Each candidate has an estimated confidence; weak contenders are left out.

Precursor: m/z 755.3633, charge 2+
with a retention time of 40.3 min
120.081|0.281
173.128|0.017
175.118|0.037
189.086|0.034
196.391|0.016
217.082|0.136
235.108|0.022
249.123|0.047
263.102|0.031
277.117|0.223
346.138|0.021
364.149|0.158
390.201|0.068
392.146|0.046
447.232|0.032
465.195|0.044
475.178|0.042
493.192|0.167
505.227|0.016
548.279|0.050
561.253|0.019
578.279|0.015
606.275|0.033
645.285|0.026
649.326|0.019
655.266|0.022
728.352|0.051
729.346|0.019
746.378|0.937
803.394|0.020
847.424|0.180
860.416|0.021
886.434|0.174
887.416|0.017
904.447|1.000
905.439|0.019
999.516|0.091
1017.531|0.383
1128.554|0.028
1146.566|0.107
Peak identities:
  175.12 y1 +R
  447.23 y4 +GNT
  548.28 y5 +T
  649.33 y6 +T
  746.38 y7 +P
  847.42 y8 +T
  904.45 y9 +G
  1017.53 y10 +L
  1146.57 y11 +E
  217.08 b2 +TD
  364.15 b3 +F
  493.19 b4 +E
  606.28 b5 +L
  729.35 y7-NH3
  886.43 y9-H2O
  887.42 y9-NH3
  999.52 y10-H2O
  1128.55 y11-H2O
  346.14 b3-H2O
  475.18 b4-H2O
  645.29 b6-H2O
  189.09 a2
  465.20 a4
  578.28 a5
  235.11 internal DF-CO
  249.12 internal FE-CO
  263.10 internal DF
  277.12 internal FE
  390.20 internal FEL
  392.15 internal DFE
  505.23 internal DFEL
  120.08 F immonium
Leading candidate: TDFELGTPTTGNTR
Estimated probability: 0.99
Chemical formula: C63H100N18O25
Precursor mass error: +0.9 ppm
Bond coverage: 10 of 13
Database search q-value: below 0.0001
Protein match: laccase (SMACR_06098, A0A8S8ZT16)
Residues: 71-84
Protein's organism: Sordaria macrospora
Order taken from the database: T1-D2, G11-T13

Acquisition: The sample comes from Sordaria macrospora. Digestion protease: trypsin.